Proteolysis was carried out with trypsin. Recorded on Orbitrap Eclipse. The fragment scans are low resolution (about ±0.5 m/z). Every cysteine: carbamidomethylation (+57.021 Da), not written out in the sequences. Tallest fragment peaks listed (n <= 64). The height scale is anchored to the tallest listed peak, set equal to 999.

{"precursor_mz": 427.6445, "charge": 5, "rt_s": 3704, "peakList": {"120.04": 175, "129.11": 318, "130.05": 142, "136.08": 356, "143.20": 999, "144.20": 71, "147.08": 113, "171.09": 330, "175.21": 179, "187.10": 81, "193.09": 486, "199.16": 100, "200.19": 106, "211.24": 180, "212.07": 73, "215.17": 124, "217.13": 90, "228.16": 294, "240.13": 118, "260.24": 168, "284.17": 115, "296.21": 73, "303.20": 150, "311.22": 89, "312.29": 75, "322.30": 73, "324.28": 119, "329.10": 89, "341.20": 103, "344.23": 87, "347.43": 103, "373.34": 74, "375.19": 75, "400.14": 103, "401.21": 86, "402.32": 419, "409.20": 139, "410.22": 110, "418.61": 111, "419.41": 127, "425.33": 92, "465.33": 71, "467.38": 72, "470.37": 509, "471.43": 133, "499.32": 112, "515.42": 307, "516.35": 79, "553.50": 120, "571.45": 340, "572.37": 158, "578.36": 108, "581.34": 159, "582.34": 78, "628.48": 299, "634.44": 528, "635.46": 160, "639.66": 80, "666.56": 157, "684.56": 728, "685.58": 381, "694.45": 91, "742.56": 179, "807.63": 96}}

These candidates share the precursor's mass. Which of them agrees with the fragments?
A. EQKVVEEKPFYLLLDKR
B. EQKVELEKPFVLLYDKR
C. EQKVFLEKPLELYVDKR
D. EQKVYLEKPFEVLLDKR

The answer is B.

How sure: firm, 99%
Explained peaks:
mz,ion
120.04,imm(F)
136.08,imm(Y)
175.21,y1
240.13,b2-H2O
303.20,y2
467.38,b4-H2O
470.37,y11(3+)
581.34,y4
582.34,y4 isotope
694.45,y5
807.63,y6